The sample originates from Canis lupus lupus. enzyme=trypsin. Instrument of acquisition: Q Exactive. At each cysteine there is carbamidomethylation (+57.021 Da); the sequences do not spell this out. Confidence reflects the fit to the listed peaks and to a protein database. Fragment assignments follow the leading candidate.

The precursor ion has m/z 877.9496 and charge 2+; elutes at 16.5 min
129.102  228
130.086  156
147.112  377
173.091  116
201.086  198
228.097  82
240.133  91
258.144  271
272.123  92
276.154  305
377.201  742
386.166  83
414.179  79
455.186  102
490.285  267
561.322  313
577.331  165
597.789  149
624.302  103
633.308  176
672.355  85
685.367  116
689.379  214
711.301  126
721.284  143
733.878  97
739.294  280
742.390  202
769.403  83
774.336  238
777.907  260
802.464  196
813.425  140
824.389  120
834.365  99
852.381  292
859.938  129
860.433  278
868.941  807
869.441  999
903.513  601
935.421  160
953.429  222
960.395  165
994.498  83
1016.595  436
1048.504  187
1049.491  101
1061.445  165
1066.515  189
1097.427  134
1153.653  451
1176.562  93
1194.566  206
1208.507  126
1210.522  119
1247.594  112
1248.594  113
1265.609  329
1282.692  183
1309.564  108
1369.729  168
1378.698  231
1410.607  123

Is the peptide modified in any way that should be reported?
No, there is none to report.

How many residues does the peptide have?
Length: 16 residues.

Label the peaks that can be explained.
y1-H2O (129.102) | y1-NH3 (130.086) | y1 (147.112) | a2 (173.091) | b2 (201.086) | y2-H2O (258.144) | b3 (272.123) | y2 (276.154) | y3 (377.201) | b4 (386.166) | b5-H2O (455.186) | y4 (490.285) | y5 (561.322) | y10 2+ (577.331) | b11 2+ (597.789) | b12-H2O 2+ (624.302) | b12 2+ (633.308) | y6-NH3 (672.355) | y12 2+ (685.367) | y6 (689.379) | a7 (711.301) | b7-H2O (721.284) | y13-NH3 2+ (733.878) | b7 (739.294) | y13 2+ (742.390) | y14 2+ (777.907) | y7 (802.464) | y15 2+ (813.425) | a8 (824.389) | b8-H2O (834.365) | b8 (852.381) | precursor-H2O 2+ (868.941) | precursor-NH3 2+ (869.441) | y8 (903.513) | b9-H2O (935.421) | b9 (953.429) | y9 (1016.595) | b10-H2O (1048.504) | b10-NH3 (1049.491) | b10 (1066.515) | y10 (1153.653) | b11-H2O (1176.562) | b11 (1194.566) | b12-H2O (1247.594) | b12-H2O isotope (1248.594) | b12 (1265.609) | y11 (1282.692) | y12 (1369.729) | b13 (1378.698)

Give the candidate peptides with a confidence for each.
EAANSEHLTLQALTEK (0.99)

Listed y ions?
y1, y2, y3, y4, y5, y6, y7, y8, y9, y10, y11, y12, y13, y14 and y15.

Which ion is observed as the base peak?
The peak at m/z 869.441 comes from precursor-NH3 2+, that is, the whole peptide after loss of ammonia.

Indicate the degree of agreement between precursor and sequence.
m/z (calc) = 877.9496; error = 0.0 ppm.

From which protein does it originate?
Cytoskeleton associated protein 4 (A0A8C0M8J0), residues 339 to 354 (other genes whose proteins hold it: 3).